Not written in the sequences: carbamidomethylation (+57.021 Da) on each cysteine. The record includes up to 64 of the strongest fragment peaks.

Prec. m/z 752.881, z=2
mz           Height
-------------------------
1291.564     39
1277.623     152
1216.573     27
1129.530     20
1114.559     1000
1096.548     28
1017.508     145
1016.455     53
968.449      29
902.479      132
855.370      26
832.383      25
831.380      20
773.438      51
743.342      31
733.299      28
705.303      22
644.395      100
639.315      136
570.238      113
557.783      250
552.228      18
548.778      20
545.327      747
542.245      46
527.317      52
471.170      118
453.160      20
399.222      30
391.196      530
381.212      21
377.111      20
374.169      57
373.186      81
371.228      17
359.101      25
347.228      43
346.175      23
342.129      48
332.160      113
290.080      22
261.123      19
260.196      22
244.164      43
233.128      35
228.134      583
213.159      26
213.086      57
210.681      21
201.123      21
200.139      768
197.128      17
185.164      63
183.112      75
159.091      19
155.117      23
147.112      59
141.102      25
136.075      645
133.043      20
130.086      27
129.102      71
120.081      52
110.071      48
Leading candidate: NLYPDEEVPTSLK
Reliability: 99%
Other possibilities: nothing close
Formula: C67H105N15O24
Calculated mass: 1503.7457 Da
Explained intensity: 86%
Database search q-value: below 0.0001
Protein match: Eukaryotic translation initiation factor 3 subunit E (LOC116297784, A0A6P8I350)
Residues the ladder does not order: N1-L2, P9-T10
Ion assignments:
1114.559,y(10)
200.139,a(2)
545.327,y(5)
136.075,immonium Y
228.134,b(2)
391.196,b(3)
557.783,y(10)^2
1277.623,y(11)
1017.508,y(9)
639.315,y(11)^2
902.479,y(8)
471.170,internal-PDEE
570.238,internal-PDEEV
644.395,y(6)
373.186,b(3)-H2O
183.112,internal-SL-H2O
129.102,y(1)-H2O
147.112,y(1)
374.169,b(3)-NH3
213.086,internal-PD
527.317,y(5)-H2O
773.438,y(7)
342.129,internal-PDE
347.228,y(3)
233.128,internal-YP-CO
399.222,internal-PTSL
1096.548,y(10)-H2O
130.086,y(1)-NH3
260.196,y(2)
201.123,internal-SL
548.778,y(10)-H2O^2
261.123,internal-YP
197.128,internal-VP

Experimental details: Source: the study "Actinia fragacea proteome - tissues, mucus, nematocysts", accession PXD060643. The sample was taken from Actinia fragacea. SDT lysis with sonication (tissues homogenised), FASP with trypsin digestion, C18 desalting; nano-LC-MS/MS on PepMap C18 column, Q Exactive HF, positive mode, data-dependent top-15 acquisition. Experimental condition: material: nematocysts; extract: SDT buffer protein extract, trypsin digest. Digestion of the proteins employed trypsin. Instrument for these spectra: Q Exactive HF.